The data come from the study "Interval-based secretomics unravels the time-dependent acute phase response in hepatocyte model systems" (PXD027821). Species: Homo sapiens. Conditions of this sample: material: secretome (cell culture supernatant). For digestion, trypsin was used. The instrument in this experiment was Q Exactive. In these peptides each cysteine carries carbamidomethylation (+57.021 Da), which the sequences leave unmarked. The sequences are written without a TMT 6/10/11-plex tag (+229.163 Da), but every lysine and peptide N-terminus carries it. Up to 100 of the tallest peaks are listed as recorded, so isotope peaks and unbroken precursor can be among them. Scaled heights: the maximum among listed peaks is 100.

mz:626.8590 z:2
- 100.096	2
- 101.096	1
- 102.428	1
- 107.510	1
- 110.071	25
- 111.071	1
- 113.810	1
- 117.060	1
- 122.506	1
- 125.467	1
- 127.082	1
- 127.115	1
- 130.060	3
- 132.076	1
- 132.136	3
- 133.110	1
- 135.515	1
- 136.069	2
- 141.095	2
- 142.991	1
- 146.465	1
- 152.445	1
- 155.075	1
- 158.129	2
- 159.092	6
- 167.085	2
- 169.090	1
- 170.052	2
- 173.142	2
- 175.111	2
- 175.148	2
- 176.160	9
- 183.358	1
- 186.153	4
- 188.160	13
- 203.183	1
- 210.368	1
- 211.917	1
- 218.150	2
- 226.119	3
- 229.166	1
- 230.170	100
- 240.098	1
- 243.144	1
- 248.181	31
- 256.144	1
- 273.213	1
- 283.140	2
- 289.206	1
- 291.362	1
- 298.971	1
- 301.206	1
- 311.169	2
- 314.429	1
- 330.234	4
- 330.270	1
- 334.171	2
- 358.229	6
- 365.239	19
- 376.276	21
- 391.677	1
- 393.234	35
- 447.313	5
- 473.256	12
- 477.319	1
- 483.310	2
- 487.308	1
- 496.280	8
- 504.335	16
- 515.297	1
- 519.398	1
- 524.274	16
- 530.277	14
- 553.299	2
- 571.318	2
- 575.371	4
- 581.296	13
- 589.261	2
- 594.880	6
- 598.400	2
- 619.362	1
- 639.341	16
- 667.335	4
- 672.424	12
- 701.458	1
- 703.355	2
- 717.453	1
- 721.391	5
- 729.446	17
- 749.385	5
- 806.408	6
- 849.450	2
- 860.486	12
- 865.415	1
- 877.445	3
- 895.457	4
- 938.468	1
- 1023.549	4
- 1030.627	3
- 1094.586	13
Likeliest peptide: YMGPAGAK
How sure: secure, 99%
Not ruled out: nothing close
Elemental formula: C51[13C]8H95N11[15N]2O14S
Theoretical neutral mass: 1251.7051 Da
Mass error: -1.3 ppm
Explained intensity: 54%
Cleavages seen: 7 of 7
Species: Homo sapiens
Neutral mass: 1251.703 Da
Residues the ladder does not order: none
Matched peaks:
ion	m/z
y1	376.28
y2	447.31
y3	504.34
y4	575.37
y5	672.42
y6	729.45
y7	860.49
b1	393.23
b2	524.27
b3	581.30
b5	749.39
b6	806.41
b7	877.45
y3-NH3	487.31
a1	365.24
a2	496.28
a3	553.30
a5	721.39
a7	849.45
internal-GPA	226.12
internal-GPAG	283.14
whole tag	230.17